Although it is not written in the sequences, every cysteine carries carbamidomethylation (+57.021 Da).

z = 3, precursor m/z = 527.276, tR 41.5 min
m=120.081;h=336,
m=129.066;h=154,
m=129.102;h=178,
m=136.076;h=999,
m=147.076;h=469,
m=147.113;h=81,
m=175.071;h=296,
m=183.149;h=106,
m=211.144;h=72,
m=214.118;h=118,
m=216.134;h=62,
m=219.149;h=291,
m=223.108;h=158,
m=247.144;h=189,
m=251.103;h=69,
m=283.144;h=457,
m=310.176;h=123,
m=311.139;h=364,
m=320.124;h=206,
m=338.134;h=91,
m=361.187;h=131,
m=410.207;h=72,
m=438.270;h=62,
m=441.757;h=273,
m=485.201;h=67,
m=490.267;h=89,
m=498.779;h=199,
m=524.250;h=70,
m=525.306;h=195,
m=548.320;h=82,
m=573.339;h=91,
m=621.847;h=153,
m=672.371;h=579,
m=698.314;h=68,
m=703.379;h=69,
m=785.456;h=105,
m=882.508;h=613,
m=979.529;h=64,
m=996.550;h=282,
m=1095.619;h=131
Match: SSYFVNPLFSKYK
Estimated probability: 99%
Monoisotopic mass: 1578.8082 Da; Explained intensity: 97%; Bond coverage: 11 of 12
Peak labels: 120.081: imm F, 129.102: y1-H2O, 136.076: imm Y, 147.076: a2, 147.113: y1, 175.071: b2, 183.149: int(PL-CO), 211.144: int(PL), 214.118: int(VN), 216.134: int(SK), 219.149: int(FV-CO), 223.108: int(SY-CO), 247.144: int(FV), 251.103: int(SY), 283.144: int(YF-CO), 310.176: y2, 311.139: int(YF), 320.124: b3-H2O, 338.134: b3, 361.187: int(FVN), 410.207: int(YFV), 438.270: y3, 441.757: y7^2+, 485.201: b4, 490.267: y8-NH3^2+, 498.779: y8^2+, 524.250: int(YFVN), 525.306: y4, 573.339: int(PLFSK), 621.847: y10^2+, 672.371: y5, 698.314: b6, 703.379: y11^2+, 785.456: y6, 882.508: y7, 979.529: y8-NH3, 996.550: y8, 1095.619: y9

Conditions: Recorded for this sample: run type: standard. Fragmentation: HCD. These are synthetic peptides, not a digest.